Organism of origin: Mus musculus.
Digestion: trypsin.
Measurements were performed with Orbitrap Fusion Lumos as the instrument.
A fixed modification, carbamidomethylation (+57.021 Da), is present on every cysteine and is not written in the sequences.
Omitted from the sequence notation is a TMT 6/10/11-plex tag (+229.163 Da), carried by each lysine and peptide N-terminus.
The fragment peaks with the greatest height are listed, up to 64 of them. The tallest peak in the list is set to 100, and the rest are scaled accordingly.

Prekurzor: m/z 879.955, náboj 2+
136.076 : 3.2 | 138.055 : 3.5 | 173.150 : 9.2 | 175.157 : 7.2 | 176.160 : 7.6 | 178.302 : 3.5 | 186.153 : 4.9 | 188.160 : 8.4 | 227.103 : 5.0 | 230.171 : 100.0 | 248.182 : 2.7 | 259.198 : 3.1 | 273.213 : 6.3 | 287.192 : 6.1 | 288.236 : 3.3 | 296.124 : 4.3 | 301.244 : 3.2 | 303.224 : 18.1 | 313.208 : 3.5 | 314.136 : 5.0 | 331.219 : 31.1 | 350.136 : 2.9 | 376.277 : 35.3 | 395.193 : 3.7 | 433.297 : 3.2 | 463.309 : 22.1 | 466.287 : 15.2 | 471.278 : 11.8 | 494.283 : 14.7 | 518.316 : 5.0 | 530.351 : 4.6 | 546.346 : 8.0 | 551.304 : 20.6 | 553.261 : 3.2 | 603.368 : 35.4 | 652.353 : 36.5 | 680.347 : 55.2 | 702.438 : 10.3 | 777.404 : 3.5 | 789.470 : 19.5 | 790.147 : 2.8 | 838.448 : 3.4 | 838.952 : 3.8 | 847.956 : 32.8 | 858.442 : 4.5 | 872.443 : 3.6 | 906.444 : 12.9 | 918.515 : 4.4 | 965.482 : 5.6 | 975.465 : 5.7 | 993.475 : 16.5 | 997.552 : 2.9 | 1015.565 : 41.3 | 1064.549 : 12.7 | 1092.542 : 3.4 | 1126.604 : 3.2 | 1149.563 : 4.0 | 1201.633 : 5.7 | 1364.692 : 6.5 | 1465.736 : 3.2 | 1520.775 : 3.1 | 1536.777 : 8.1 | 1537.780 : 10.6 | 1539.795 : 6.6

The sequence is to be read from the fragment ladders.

The precursor at m/z 879.955 with charge 2+ has a neutral mass of 1757.895 Da.

We read the b series from the N-terminus, starting from a proton (1.007):
b1 331.219: +330.212 = T with the terminal +229.16
b2 494.283: +163.064 = Y
b3 551.304: +57.021 = G
b4 680.347: +129.043 = E
b5 777.404: +97.057 = P
b6 906.444: +129.040 = E
b7 993.475: +87.031 = S
b8 1092.542: +99.067 = V
b9 1149.563: +57.021 = G
Step from the final b ion to the whole peptide (MH+ - H2O): 591.33 = a stretch of undetermined residues

These steps get as far as TYGEPESVG{591.33}, leaving the gaps open.

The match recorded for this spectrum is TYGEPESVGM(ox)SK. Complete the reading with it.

- M(ox)SK(tmt): calculated 591.325, observed 591.33
Peptide mass: 1757.891 Da (calculated).

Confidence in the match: near certain
Assignments:
imm(Y) 136.076
whole tag 230.171
internal PES-18 296.124
a(1) 303.224
internal PES 314.136
b(1) 331.219
internal YGE 350.136
y(1) 376.277
y(2) 463.309
a(2) 466.287
b(2) 494.283
y(3)-64 546.346
b(3) 551.304
y(4)-64 603.368
a(4) 652.353
b(4) 680.347
y(5)-64 702.438
b(5) 777.404
y(6)-64 789.470
prec-64^2 847.956
b(6) 906.444
y(7)-64 918.515
y(7)-17 965.482
b(7)-18 975.465
b(7) 993.475
y(8)-64 1015.565
a(8) 1064.549
b(8) 1092.542
b(9) 1149.563
y(10)-64 1201.633
y(11)-64 1364.692